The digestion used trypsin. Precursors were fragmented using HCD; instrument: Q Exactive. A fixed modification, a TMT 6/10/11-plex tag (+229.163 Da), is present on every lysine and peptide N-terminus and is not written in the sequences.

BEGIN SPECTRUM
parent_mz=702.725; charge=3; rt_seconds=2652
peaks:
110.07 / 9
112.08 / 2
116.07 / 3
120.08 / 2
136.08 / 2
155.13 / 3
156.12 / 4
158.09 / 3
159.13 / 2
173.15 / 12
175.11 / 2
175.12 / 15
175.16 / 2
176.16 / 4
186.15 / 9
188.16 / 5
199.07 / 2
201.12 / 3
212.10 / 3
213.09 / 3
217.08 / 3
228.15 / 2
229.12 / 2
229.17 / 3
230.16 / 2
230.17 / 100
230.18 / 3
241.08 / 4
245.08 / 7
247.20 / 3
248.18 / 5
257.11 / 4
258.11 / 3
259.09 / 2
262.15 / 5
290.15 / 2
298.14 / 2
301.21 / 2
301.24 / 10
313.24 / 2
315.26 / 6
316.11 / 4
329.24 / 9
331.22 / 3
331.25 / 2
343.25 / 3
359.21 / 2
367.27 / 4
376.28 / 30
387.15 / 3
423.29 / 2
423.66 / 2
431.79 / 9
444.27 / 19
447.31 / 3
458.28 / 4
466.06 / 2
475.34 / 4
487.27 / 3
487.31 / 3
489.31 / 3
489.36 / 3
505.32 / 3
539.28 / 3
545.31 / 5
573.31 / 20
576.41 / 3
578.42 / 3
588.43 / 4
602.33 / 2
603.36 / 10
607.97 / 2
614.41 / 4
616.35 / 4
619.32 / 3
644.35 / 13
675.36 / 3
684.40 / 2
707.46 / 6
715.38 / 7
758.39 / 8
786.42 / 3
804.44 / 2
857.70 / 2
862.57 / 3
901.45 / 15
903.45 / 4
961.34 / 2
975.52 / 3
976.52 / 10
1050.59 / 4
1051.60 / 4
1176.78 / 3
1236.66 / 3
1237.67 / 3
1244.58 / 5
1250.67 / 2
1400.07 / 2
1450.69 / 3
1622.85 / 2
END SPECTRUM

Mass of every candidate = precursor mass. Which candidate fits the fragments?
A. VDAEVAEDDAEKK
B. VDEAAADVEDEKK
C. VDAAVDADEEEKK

B. Match counts for b and y ions: 8 for A, 14 for B and 7 for C.

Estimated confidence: very high, 99%
Interpreted peaks: y1 = 376.28, y2++ = 367.27, y3 = 862.57, y3++ = 431.79, y4++ = 489.31, y6++ = 603.36, b1 = 329.24, b2 = 444.27, b3 = 573.31, b4 = 644.35, b5 = 715.38, b6 = 786.42, b7 = 901.45, b10 = 1244.58, a1 = 301.24, a3 = 545.31, a4 = 616.35, int AAD = 258.11, int DEA = 316.11, int DEAA = 387.15, int DEK = 602.33, cleaved tag = 230.17